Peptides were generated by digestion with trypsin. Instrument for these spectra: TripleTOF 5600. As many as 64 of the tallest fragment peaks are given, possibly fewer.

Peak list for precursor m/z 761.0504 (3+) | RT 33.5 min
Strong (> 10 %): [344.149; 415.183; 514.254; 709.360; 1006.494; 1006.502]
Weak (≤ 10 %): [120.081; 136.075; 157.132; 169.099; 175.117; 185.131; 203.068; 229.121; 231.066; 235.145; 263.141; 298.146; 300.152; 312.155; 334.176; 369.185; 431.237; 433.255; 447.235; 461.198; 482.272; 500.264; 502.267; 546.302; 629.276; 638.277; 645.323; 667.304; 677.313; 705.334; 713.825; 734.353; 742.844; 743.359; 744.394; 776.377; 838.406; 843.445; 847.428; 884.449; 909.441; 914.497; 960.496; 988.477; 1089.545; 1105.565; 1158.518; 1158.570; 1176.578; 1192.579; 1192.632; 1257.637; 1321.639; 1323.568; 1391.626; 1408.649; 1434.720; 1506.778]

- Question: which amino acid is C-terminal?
  Residue: arginine (R).

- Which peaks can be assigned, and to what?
  y1 = 175.117 | y4 = 447.235 | y5 = 546.302 | y6 = 709.360 | y7 = 838.406 | y8 = 909.441 | y9 = 1006.494 | y10 = 1105.565 | y11 = 1192.579 | y12 = 1321.639 | y13 = 1434.720 | y16(2+) = 884.449 | b3 = 344.149 | b4 = 415.183 | b5 = 514.254 | b6 = 677.313 | b7 = 776.377 | b8 = 847.428 | b9 = 960.496 | b10 = 1089.545 | b11 = 1176.578 | y9-H2O = 988.477 | b11-H2O = 1158.570 | b12-H2O = 1257.637 | a2 = 203.068 | int PA = 169.099 | int VY-CO = 235.145 | int VY = 263.141 | int AVY = 334.176 | imm(Y) = 136.075

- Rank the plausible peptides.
  DDLAVYVALESVPAEYVNASR [0.99]

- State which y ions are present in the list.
  y1, y4, y5, y6, y7, y8, y9, y10, y11, y12, y13 and y16.

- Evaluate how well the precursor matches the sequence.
  The computed m/z is 761.0497; the error is therefore +0.9 ppm.

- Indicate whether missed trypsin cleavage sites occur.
  It has none.

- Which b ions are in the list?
  b3, b4, b5, b6, b7, b8, b9, b10 and b11.